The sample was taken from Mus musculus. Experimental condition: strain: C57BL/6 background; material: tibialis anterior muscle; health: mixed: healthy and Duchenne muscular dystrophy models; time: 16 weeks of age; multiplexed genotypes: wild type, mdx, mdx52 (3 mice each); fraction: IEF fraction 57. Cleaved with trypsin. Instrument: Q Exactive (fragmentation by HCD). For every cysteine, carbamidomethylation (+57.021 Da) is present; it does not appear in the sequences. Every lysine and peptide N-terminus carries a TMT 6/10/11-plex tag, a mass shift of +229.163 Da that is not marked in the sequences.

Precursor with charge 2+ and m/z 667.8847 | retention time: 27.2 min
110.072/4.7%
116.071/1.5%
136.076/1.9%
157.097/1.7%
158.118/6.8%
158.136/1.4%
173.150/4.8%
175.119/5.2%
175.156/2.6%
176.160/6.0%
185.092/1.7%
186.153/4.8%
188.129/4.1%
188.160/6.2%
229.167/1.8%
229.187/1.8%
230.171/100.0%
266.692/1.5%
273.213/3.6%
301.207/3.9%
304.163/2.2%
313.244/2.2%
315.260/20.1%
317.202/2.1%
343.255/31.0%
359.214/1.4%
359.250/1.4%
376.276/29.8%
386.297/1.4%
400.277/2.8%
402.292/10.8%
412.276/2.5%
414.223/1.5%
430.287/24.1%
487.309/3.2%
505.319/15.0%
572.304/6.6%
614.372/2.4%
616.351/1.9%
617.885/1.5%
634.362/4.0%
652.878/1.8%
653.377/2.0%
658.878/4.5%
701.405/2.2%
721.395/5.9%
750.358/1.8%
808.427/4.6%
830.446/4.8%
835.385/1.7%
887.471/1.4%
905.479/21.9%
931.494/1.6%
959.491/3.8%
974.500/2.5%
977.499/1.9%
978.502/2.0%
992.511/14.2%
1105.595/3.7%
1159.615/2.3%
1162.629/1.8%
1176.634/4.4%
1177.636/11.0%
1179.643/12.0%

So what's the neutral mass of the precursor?
1333.755 Da, found by subtracting 1.00728 from the m/z and multiplying the difference by 2.

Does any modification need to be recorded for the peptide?
No modification to report.

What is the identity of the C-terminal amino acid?
Lysine (K)

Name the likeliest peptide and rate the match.
LSPSSEEK - 99%

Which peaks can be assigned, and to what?
157.097 (int SP-CO), 185.092 (int SP), 230.171 (tag ion), 315.260 (a1), 343.255 (b1), 359.250 (y1-NH3), 376.276 (y1), 402.292 (a2), 412.276 (b2-H2O), 430.287 (b2), 487.309 (y2-H2O), 505.319 (y2), 614.372 (b4), 616.351 (y3-H2O), 634.362 (y3), 658.878 (p-H2O++), 701.405 (b5), 721.395 (y4), 808.427 (y5), 830.446 (b6), 887.471 (y6-H2O), 905.479 (y6), 931.494 (a7), 959.491 (b7), 974.500 (y7-H2O), 992.511 (y7)

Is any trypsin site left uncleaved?
The peptide contains none.